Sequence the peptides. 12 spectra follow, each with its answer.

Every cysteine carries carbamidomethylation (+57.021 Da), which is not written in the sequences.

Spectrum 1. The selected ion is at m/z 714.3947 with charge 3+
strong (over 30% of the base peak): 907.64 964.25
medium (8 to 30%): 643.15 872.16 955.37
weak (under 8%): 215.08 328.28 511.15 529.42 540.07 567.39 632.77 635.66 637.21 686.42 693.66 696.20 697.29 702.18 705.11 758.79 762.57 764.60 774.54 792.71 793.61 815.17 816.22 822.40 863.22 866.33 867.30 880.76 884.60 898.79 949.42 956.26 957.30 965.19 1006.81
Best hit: TIIANTGVEINKLFNTHGAK
Posterior probability: 90%
Observed mass: 2140.162 Da
Order not fixed by the main ion series: T1-I2, N5-T6, G7-V8, E9-L13, F14-K20
What each peak is: [(774.54, "y7"), (686.42, "y12++"), (764.60, "y14++"), (872.16, "y16++"), (907.64, "y17++"), (964.25, "y18++"), (643.15, "y18+++"), (955.37, "y18-H2O++ or y18-NH3++")]

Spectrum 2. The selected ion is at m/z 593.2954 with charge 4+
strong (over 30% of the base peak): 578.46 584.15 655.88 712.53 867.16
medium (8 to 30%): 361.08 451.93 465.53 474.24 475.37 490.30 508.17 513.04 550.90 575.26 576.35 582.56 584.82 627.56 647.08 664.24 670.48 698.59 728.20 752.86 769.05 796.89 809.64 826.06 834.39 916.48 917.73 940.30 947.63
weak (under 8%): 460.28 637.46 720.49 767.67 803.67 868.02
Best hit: SRFEAENLIEQHQAENWLR
Posterior probability: 90%
Observed mass: 2369.152 Da
Order not fixed by the main ion series: S1-E6, E10-H12, Q13-N16, W17-R19
What each peak is: [(474.24, "y3"), (916.48, "y7"), (655.88, "y10++"), (712.53, "y11++"), (769.05, "y12++"), (513.04, "y12+++"), (826.06, "y13++"), (720.49, "b6"), (834.39, "b7"), (947.63, "b8"), (728.20, "b12++")]

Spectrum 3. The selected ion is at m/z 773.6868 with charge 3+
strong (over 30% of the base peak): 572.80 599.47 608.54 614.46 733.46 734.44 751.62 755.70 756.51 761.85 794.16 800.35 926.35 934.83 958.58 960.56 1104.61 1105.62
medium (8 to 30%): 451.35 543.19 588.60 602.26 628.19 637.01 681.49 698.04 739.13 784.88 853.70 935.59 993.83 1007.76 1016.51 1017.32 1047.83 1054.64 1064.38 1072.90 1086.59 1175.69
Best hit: RETNTMPQWAGSCWYYLR
Posterior probability: 99%
Observed mass: 2318.039 Da
Order not fixed by the main ion series: R1-T5, P7-Q8, L17-R18
What each peak is: [(451.35, "y3"), (614.46, "y4"), (800.35, "y5"), (960.56, "y6"), (1104.61, "y8"), (1175.69, "y9"), (588.60, "y9++"), (681.49, "y10++"), (794.16, "y12++"), (602.26, "b5"), (733.46, "b6"), (958.58, "b8"), (572.80, "b9++"), (608.54, "b10++"), (637.01, "b11++"), (853.70, "b14++"), (934.83, "b15++"), (1016.51, "b16++"), (1086.59, "y8-H2O"), (599.47, "b10-H2O++"), (751.62, "b13-H2O++"), (1007.76, "b16-H2O++"), (734.44, "b6 M+1"), (1105.62, "y8 M+1")]

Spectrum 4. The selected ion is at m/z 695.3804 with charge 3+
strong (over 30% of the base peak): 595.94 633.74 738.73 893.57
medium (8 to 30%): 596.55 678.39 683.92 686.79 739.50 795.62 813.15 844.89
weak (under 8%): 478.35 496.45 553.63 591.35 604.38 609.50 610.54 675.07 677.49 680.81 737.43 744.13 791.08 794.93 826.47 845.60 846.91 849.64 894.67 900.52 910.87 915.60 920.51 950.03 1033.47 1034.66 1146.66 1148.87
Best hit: ADLPVIPGTDGPIKSYELAK
Posterior probability: 90%
Observed mass: 2083.119 Da
Order not fixed by the main ion series: A1-D2, P7-Y16, E17-K20
What each peak is: [(738.73, "y14++"), (794.93, "y15++"), (844.89, "y16++"), (595.94, "y17+++"), (633.74, "y18+++"), (496.45, "b5"), (609.50, "b6"), (813.15, "b16++"), (478.35, "b5-H2O"), (591.35, "b6-H2O"), (678.39, "a7")]

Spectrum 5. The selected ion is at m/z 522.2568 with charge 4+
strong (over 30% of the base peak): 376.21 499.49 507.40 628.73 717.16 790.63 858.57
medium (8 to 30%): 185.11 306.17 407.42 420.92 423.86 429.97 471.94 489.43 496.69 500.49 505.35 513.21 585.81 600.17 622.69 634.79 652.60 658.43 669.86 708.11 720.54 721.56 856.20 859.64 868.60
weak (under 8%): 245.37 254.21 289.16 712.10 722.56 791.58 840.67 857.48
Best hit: IAETEKYPHVTYFMSGGR
Posterior probability: 90%
Observed mass: 2084.998 Da
Order not fixed by the main ion series: E3-Y12, G16-R18
What each peak is: [(289.16, "y3"), (376.21, "y4"), (507.40, "y5"), (254.21, "y5++"), (634.79, "y16+++"), (658.43, "y17+++"), (185.11, "b2"), (717.16, "b12++"), (790.63, "b13++"), (856.20, "b14++"), (600.17, "b15+++"), (708.11, "y12++ or b12-H2O++")]

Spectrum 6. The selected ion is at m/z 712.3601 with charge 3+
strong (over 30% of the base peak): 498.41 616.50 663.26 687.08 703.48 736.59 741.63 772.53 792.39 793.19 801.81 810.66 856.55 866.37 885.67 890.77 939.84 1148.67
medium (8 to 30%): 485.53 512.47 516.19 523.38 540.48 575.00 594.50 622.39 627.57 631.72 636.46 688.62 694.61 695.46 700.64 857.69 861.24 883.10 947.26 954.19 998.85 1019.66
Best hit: EQFEFEKVEIDNEPLIR
Posterior probability: 99%
Observed mass: 2134.058 Da
Order not fixed by the main ion series: E1-Q2, F5-E9, P14-R17
What each peak is: [(498.41, "y4"), (627.57, "y5"), (741.63, "y6"), (856.55, "y7"), (485.53, "y8++"), (801.81, "y13++"), (866.37, "y14++"), (939.84, "y15++"), (1019.66, "b8-H2O"), (575.00, "b9-H2O++"), (631.72, "b10-H2O++"), (810.66, "b6 or b13-H2O++"), (857.69, "y7 M+1")]

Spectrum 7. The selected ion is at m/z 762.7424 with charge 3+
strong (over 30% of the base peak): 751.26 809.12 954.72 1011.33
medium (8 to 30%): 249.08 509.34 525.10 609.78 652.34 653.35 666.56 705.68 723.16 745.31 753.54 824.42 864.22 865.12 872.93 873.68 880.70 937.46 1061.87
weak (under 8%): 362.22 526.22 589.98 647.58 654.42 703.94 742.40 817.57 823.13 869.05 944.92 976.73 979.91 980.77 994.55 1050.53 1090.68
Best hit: QHIYQPLIDQLLAEDKAYK
Posterior probability: 99%
Observed mass: 2285.205 Da
Order not fixed by the main ion series: Q1-H2, P6-L7, E14-D15, K16-K19
What each peak is: [(509.34, "y4"), (753.54, "y6"), (824.42, "y7"), (937.46, "y8"), (1050.53, "y9"), (589.98, "y10++"), (647.58, "y11++"), (703.94, "y12++"), (809.12, "y14++"), (872.93, "y15++"), (954.72, "y16++"), (1011.33, "y17++"), (864.22, "y15-H2O++"), (249.08, "b2-NH3"), (362.22, "b3-NH3"), (652.34, "b5-H2O"), (653.35, "b5-NH3"), (1090.68, "b9-H2O"), (609.78, "b10-H2O++"), (666.56, "b11-H2O++"), (723.16, "b12-H2O++"), (823.13, "b14-H2O++"), (1061.87, "b18-H2O++"), (880.70, "b15-H2O++ or b7"), (654.42, "b5-NH3 M+1")]

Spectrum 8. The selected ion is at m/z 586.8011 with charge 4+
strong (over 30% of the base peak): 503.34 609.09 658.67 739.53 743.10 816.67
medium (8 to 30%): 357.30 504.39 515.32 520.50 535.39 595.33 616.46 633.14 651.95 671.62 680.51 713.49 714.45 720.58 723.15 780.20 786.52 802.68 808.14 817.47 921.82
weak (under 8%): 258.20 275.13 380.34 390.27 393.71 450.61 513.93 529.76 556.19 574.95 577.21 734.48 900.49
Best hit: AEHSFDVNEVIKDFPILDQK
Posterior probability: 99%
Observed mass: 2343.175 Da
Order not fixed by the main ion series: A1-V7, I11-D13, Q19-K20
What each peak is: [(275.13, "y2"), (390.27, "y3"), (503.34, "y4"), (616.46, "y5"), (713.49, "y6"), (357.30, "y6++"), (609.09, "y10++"), (658.67, "y11++"), (723.15, "y12++"), (780.20, "y13++"), (520.50, "y13+++"), (786.52, "b7"), (393.71, "b7++"), (900.49, "b8"), (515.32, "b9++"), (743.10, "b13++"), (816.67, "b14++"), (577.21, "b15+++"), (921.82, "b16++"), (258.20, "y2-NH3"), (504.39, "y4 M+1"), (714.45, "y6 M+1")]

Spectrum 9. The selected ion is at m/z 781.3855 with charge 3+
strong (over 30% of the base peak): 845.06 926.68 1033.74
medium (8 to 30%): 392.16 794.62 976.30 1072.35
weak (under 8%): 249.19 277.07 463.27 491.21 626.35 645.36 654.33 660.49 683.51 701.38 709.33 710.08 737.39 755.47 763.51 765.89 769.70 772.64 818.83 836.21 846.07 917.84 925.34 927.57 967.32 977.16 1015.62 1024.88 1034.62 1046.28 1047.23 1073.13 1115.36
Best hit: LYDVYTGIQNGTLEDKNGWR
Posterior probability: 99%
Observed mass: 2341.135 Da
Order not fixed by the main ion series: Q9-R20
What each peak is: [(709.33, "y12++"), (765.89, "y13++"), (794.62, "y14++"), (845.06, "y15++"), (926.68, "y16++"), (976.30, "y17++"), (1033.74, "y18++"), (1115.36, "y19++"), (277.07, "b2"), (392.16, "b3"), (491.21, "b4"), (654.33, "b5"), (755.47, "b6"), (925.34, "b8"), (737.39, "b6-H2O"), (249.19, "a2")]

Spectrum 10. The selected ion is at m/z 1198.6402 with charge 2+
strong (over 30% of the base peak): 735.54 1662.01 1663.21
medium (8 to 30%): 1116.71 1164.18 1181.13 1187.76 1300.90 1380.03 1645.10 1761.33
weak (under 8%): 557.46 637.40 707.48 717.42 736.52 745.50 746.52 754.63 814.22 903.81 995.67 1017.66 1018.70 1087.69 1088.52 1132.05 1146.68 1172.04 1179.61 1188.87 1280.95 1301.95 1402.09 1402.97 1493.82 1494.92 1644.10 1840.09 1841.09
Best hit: AKADSYVPYTIAVNGTSTPILSK
Posterior probability: 90%
Observed mass: 2395.266 Da
Order not fixed by the main ion series: A1-Y6, P8-Y9, G15-T16, S17-T18, P19-K23
What each peak is: [(557.46, "y5"), (745.50, "y7"), (903.81, "y9"), (1017.66, "y10"), (1116.71, "y11"), (1187.76, "y12"), (1300.90, "y13"), (1662.01, "y16"), (1761.33, "y17"), (735.54, "b7"), (995.67, "b9"), (1280.95, "b12"), (1380.03, "b13"), (1493.82, "b14"), (1840.09, "b18"), (1644.10, "y16-H2O"), (1645.10, "y16-NH3"), (717.42, "b7-H2O"), (707.48, "a7"), (736.52, "b7 M+1"), (1018.70, "y10 M+1"), (1188.87, "y12 M+1"), (1301.95, "y13 M+1"), (1494.92, "b14 M+1"), (1663.21, "y16 M+1"), (1841.09, "b18 M+1")]

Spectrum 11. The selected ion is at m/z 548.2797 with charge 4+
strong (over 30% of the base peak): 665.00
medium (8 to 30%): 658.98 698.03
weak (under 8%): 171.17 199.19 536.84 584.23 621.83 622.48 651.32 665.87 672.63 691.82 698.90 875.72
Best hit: VVEIGGIKDKDFYDSETFK
Posterior probability: 90%
Observed mass: 2189.090 Da
Order not fixed by the main ion series: G5-K8, D9-F12, Y13-K19
What each peak is: [(698.03, "y11++"), (584.23, "y15+++"), (621.83, "y16+++"), (665.00, "y17+++"), (199.19, "b2"), (651.32, "b12++"), (658.98, "y17-H2O+++"), (691.82, "y18-H2O+++")]

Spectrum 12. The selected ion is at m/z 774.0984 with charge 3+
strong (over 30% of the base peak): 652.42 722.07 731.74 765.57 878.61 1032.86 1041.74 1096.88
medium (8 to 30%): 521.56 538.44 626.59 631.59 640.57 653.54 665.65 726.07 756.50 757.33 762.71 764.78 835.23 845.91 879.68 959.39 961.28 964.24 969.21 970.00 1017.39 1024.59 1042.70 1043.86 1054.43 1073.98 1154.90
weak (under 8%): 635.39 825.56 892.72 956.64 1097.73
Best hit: KKFNLNYEEIYILNHILR
Posterior probability: 99%
Observed mass: 2319.273 Da
Order not fixed by the main ion series: N4-L5, N6-E9, H15-I16
What each peak is: [(538.44, "y4"), (652.42, "y5"), (765.57, "y6"), (878.61, "y7"), (1041.74, "y8"), (521.56, "y8++"), (1154.90, "y9"), (845.91, "y13++"), (959.39, "y15++"), (1032.86, "y16++"), (1096.88, "y17++"), (731.74, "y17+++"), (640.57, "b10++"), (722.07, "b11++"), (835.23, "b13++"), (1017.39, "b16++"), (1073.98, "b17++"), (635.39, "y5-NH3"), (631.59, "b10-H2O++ or b5"), (653.54, "y5 M+1"), (879.68, "y7 M+1"), (1042.70, "y8 M+1")]

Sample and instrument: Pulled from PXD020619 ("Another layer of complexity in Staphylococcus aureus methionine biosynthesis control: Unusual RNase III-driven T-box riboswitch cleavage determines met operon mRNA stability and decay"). Sample: Staphylococcus aureus subsp. aureus str. Newman. The study examines how a T-box riboswitch and RNase III/RNase J-mediated RNA decay control the methionine biosynthesis operon metICFE-mdh in Staphylococcus aureus. For proteomics, bacteria grown in chemically defined medium without methionine were given methionine and sampled over time, both for label-free protein quantification and for protein half-life determination by a SILAC-style heavy/light arginine and lysine medium switch. Protease used: trypsin. The fragment scans are low resolution (about ±0.5 m/z).